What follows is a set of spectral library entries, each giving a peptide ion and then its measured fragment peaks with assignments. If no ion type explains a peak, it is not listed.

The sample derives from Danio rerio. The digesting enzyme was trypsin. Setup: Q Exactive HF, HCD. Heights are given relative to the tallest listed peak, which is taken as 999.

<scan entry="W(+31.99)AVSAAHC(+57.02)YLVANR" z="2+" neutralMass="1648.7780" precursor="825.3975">
<mz>110.072 143.118 171.113 175.119 258.144 262.119 272.103 289.162 290.114 360.200 389.181 459.270 516.757 552.276 572.355 587.798 631.311 680.845 716.363 735.423 816.392 895.447 1032.506 1103.541 1174.574 1261.611 1360.684 1431.713</mz>
<abundance>73 101 101 107 72 155 82 51 218 169 46 110 229 58 75 66 288 190 999 144 254 382 515 351 183 415 174 55</abundance>
<ion>"immonium H" "int(AV-28)" "int(AV)" "y1" "int(AVS)" "a2" "b2-18" "y2" "b2" "y3" "b3" "y4" "y8^2" "y9^2" "y5" "y10^2" "y11^2" "y12^2" "y13^2" "y6" "precursor-18^2" "y7" "y8" "y9" "y10" "y11" "y12" "y13"</ion>
</scan>
Reliability: highly likely

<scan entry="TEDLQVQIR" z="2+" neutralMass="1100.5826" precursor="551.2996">
<mz>175.120 203.102 231.096 346.125 416.265 515.331 643.390 756.478 871.502</mz>
<abundance>591 928 381 591 215 430 541 325 999</abundance>
<ion>"y1" "a2" "b2" "b3" "y3" "y4" "y5" "y6" "y7"</ion>
</scan>
Reliability: almost certain